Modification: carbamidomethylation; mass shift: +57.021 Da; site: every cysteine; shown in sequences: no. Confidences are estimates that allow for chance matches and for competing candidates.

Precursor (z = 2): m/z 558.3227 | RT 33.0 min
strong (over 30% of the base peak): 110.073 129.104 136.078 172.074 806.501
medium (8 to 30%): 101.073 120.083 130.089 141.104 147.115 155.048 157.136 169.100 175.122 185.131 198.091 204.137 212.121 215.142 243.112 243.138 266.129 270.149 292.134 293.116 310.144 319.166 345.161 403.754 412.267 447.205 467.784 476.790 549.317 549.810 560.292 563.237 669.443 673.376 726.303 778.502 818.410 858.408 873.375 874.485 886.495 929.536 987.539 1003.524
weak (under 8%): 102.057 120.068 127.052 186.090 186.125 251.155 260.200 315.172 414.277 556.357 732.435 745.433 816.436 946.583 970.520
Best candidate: KTNVILHQY
Certainty: 99%
Other contenders: none
Modified residues: none
Molecular formula: C51H82N14O14
Mass error: +15.5 ppm
Backbone bonds with an ion: 7 of 8
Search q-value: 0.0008
Organism: Brochothrix thermosphacta
Neutral mass: 1114.631 Da
Order not shown by the fragments: N3-V4
Interpreted peaks:
101.073  immonium Q
110.073  immonium H
136.078  immonium Y
292.134  y2-H2O
293.116  y2-NH3
310.144  y2
315.172  internal TNV
403.754  b7 2+
447.205  y3
467.784  b8 2+
549.317  prec-H2O 2+
549.810  prec-NH3 2+
556.357  b5
560.292  y4
669.443  b6
673.376  y5
778.502  a7
806.501  b7
886.495  y7
970.520  y8-NH3
987.539  y8

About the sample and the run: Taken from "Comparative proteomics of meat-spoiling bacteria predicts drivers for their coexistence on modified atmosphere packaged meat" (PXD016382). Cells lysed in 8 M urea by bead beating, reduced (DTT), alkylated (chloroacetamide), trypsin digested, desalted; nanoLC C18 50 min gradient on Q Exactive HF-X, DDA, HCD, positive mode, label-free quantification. Recorded for this sample: material: bacterial cells; medium: meat simulation medium; time: exponential growth phase. Cleavage enzyme: trypsin. Note that the data were acquired on Q Exactive HF-X with HCD fragmentation.